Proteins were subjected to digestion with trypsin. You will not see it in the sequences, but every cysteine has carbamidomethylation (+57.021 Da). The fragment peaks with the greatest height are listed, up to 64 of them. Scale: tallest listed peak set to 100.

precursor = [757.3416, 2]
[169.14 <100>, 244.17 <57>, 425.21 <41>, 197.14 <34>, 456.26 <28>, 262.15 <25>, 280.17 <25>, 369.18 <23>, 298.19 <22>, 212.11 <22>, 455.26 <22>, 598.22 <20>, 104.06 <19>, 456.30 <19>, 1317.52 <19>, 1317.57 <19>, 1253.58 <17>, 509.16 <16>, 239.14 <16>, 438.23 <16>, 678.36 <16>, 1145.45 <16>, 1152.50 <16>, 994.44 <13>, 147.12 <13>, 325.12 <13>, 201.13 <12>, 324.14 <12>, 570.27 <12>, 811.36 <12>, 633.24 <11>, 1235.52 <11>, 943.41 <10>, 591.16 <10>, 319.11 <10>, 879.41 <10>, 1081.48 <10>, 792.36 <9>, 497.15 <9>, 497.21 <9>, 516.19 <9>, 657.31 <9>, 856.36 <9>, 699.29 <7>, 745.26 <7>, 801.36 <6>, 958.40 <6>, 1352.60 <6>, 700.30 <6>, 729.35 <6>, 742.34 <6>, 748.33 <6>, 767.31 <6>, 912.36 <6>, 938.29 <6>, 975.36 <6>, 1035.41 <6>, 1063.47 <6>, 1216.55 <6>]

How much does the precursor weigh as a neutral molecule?
1512.669 Da, found by subtracting 1.00728 from the m/z and multiplying the difference by 2.

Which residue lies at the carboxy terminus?
K (lysine).

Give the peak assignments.
104.06 imm M | 147.12 y1 | 169.14 a2 | 197.14 b2 | 262.15 y2 | 280.17 b3-H2O | 298.19 b3 | 425.21 y3 | 438.23 b5-H2O | 456.26 b5 | 678.36 y6-CH4SO | 700.30 y13-NH3(2+) | 742.34 y6 | 748.33 parent-H2O(2+) | 811.36 b9-H2O | 856.36 y7 | 943.41 y8 | 958.40 b10-H2O | 1145.45 y10 | 1216.55 y11 | 1235.52 b12-NH3 | 1253.58 y12-CH4SO | 1317.57 y12

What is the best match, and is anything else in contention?
PVTASDSNGM[Oxidation]IYDK [0.99]

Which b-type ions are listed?
b2, b3 and b5.

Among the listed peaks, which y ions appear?
y1, y2, y3, y6, y7, y8, y10, y11 and y12.

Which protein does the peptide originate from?
NADP-specific glutamate dehydrogenase (gdhA, P55990, Helicobacter pylori), residues 254 to 267.